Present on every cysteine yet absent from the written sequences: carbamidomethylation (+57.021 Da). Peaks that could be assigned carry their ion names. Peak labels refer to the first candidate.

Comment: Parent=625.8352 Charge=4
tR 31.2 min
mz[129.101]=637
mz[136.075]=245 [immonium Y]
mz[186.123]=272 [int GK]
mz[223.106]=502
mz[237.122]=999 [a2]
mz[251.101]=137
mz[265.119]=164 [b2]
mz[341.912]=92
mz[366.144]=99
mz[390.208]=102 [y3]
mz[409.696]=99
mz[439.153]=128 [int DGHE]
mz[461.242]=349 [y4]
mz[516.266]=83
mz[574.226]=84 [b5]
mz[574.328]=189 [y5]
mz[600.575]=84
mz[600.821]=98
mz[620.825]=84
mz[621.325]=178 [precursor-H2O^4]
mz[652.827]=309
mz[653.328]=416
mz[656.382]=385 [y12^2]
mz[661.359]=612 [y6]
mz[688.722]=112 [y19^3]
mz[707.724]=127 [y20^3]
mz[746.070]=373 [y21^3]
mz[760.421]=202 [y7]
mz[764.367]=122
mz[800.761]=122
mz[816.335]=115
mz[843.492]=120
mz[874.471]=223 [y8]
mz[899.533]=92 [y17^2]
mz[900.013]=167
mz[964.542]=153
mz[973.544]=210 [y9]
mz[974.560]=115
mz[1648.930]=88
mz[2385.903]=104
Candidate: TYDGHEISTGKPLKVNVSIANTR (very strong)
Mods: none; Chemical formula: C108H178N32O36; Theoretical neutral mass: 2499.3082 Da; Mass error: +1.4 ppm; Share of listed intensity explained: 57%; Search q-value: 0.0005; Protein match: RRM domain-containing protein (hrpr-1, Q9NLD1); Position in protein: 260-282; Species: Caenorhabditis elegans; Stretches of unproven order: T1-Y2, I7-K11, P12-K14, N21-R23

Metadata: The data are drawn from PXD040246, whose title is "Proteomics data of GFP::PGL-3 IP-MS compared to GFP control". The sample comes from Caenorhabditis elegans. The proteins were cleaved with trypsin. Which instrument and fragmentation? Orbitrap Exploris 480 and HCD.